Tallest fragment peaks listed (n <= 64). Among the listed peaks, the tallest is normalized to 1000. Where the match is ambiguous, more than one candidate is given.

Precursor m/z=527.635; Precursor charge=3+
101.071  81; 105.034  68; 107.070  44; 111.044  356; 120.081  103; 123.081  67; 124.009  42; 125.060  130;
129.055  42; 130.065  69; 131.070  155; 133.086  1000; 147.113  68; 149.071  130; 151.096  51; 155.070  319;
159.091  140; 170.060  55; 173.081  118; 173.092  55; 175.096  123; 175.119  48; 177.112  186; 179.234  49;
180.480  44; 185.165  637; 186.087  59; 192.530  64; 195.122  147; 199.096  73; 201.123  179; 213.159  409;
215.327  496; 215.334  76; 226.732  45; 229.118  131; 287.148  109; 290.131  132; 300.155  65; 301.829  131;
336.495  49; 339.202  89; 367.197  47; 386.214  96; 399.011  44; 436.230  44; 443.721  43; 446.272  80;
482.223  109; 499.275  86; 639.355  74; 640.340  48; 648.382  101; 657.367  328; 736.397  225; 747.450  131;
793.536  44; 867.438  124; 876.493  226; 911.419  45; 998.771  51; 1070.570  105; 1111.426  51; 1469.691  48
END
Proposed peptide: VLVAQGHEVVLFNR - very strong
Mods: none
Chemical formula: C72H117N21O19
Theoretical neutral mass: 1579.8835 Da
Explained intensity: 22%
Bonds covered: 7 of 13
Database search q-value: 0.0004
Protein match: UDP-glucose 4-epimerase (slr1540, P73424)
Taxon: Synechocystis sp.
What each peak is:
101.071 → immonium Q
120.081 → immonium F
175.119 → y1
185.165 → a2
213.159 → b2
436.230 → y3
648.382 → y5
747.450 → y6
876.493 → y7
1070.570 → y9

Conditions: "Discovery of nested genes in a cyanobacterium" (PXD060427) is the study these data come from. Species of origin: Synechocystis sp. PCC 6803. Conditions of this sample: strain: PCC 6803 wild type; material: cells; genotype: wild type carrying rhamnose-inducible FLAG-tagged protein plasmid; medium: CD medium, high-density cultivation; time: 24 h after rhamnose induction; extract: anti-FLAG co-immunoprecipitation eluate. The sample was digested using trypsin. For these measurements the instrument was Q Exactive HF. Multiply charged fragments may be listed at their singly charged m/z, since the data were charge-deconvoluted.